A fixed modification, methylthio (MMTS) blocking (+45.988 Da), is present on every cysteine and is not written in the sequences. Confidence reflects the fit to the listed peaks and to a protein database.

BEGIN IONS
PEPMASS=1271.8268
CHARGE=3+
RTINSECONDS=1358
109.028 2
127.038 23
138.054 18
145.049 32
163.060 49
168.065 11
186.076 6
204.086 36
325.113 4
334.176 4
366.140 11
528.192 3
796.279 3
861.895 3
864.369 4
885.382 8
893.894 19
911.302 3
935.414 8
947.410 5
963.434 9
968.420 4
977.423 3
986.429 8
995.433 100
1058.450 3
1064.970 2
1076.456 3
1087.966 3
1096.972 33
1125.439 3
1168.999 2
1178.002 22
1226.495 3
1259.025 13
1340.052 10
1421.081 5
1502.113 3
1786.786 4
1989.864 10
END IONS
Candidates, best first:
  VYAIN(HexNAc2Hex10)TTLDHSECM(ox)K	0.90
Modified residues: an N-glycan of composition HexNAc2Hex10 on N5 and oxidation on M14 | Elemental formula: C150H245N21O86S3 | Theoretical neutral mass: 3812.4606 Da | Matched intensity: 63% | Cleavages seen: 5 of 14 | Residues the ladder does not order: V1-A3, I4-N5, T7-L8, H10-K15
Fragment annotation: 138.054 [oxonium HexNAc fragment], 168.065 [oxonium HexNAc-2H2O], 186.076 [oxonium HexNAc-H2O], 204.086 [oxonium HexNAc], 334.176 [b3], 366.140 [oxonium HexHexNAc], 528.192 [oxonium Hex2HexNAc], 796.279 [y6], 893.894 [Y0++], 911.302 [y7], 995.433 [Y1++], 1096.972 [Y2++], 1125.439 [y9], 1178.002 [Y3++], 1226.495 [y10], 1259.025 [Y4++], 1340.052 [Y5++], 1786.786 [Y0], 1989.864 [Y1]

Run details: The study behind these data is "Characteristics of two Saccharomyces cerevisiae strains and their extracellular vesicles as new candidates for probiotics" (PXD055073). The sample derives from Saccharomyces cerevisiae. Dried EV pellets were lysed in SDS/TCEP, alkylated with MMTS, processed by SP3 and digested with trypsin. Peptides ran on an Evosep One with an 88-min C18 gradient and an Orbitrap Exploris 480, positive-mode DDA with HCD. Sample details: material: extracellular vesicles. Digestion: trypsin.